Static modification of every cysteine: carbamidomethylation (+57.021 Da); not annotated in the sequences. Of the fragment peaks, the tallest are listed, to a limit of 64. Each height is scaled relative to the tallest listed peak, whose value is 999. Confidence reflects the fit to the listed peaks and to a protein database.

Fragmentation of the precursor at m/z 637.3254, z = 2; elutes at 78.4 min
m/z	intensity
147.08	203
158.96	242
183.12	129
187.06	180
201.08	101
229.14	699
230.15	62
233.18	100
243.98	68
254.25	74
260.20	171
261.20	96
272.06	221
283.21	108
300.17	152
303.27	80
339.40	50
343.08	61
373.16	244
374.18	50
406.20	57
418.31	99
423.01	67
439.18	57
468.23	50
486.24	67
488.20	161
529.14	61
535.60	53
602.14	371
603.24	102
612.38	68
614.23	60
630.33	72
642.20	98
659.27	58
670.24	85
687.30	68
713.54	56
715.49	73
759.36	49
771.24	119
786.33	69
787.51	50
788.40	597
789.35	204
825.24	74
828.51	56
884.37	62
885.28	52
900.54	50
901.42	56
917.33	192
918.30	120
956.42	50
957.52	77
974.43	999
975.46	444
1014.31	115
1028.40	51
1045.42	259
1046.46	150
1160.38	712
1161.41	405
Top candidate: LDAGEWNDIIK
Confidence: firm
PTMs: none | Elemental formula: C57H88N14O19 | Theoretical neutral mass: 1272.6350 Da | Precursor error: +1.0 ppm | Organism: Filifactor alocis | Observed mass: 1272.636 Da
Assigned peaks:
- 147.08: y1
- 158.96: W immonium
- 201.08: a2
- 229.14: b2
- 260.20: y2
- 272.06: a3
- 300.17: b3
- 373.16: y3
- 374.18: y3 isotope
- 468.23: b5-H2O
- 486.24: b5
- 488.20: y4
- 602.14: y5
- 603.24: y5 isotope
- 771.24: y6-NH3
- 786.33: b7
- 788.40: y6
- 789.35: y6 isotope
- 884.37: b8-NH3
- 901.42: b8
- 917.33: y7
- 918.30: y7 isotope
- 956.42: y8-H2O
- 957.52: y8-NH3
- 974.43: y8
- 975.46: y8 isotope
- 1014.31: b9
- 1028.40: y9-NH3
- 1045.42: y9
- 1046.46: y9 isotope
- 1160.38: y10
- 1161.41: y10 isotope

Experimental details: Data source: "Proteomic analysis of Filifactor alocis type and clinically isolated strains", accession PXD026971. Biological source: Filifactor alocis. The sample: material: cells; medium: fastidious anaerobe agar; time: 3 days; extract: tryptic digest (PreOmics iST). enzyme=trypsin. Acquisition: HCD on Orbitrap Fusion. MS2 resolution: low (0.5 m/z tolerance).